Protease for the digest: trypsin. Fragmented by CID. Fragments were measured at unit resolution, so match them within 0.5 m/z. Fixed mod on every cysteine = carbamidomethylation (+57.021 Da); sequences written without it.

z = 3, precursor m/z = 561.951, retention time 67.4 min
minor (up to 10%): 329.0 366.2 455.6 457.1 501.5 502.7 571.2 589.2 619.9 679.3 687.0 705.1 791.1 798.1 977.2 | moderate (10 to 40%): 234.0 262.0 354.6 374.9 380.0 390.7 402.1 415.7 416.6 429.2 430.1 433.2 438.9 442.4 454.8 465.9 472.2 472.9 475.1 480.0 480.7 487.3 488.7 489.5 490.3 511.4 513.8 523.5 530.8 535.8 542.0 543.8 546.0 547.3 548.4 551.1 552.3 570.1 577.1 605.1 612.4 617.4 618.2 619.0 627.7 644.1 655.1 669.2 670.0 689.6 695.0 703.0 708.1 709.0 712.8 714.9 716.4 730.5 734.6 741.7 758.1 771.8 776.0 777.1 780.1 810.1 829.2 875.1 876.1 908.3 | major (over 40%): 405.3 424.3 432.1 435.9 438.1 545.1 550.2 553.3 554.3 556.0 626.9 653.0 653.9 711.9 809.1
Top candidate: NFYHDVVTYLGVEK (confidence 99%)
Modifications: none
Formula: C79H114N18O23
Calculated monoisotopic mass: 1682.8304 Da
Matched intensity: 35%
Backbone bonds with an ion: 7 of 13
Observed mass: 1682.831 Da
Stretches of unproven order: N1-F2, Y3-V6, V12-K14
Explained peaks:
374.9 → y3
405.3 → y7++
432.1 → y4
433.2 → y4 isotope
438.1 → b7++
454.8 → y8++
488.7 → b8++
545.1 → y5
546.0 → y5 isotope
556.0 → parent-H2O+++
570.1 → b9++
626.9 → b10++
708.1 → y6
711.9 → y12++
776.0 → b6
777.1 → b6 isotope
809.1 → y7
810.1 → y7 isotope
875.1 → b7
908.3 → y8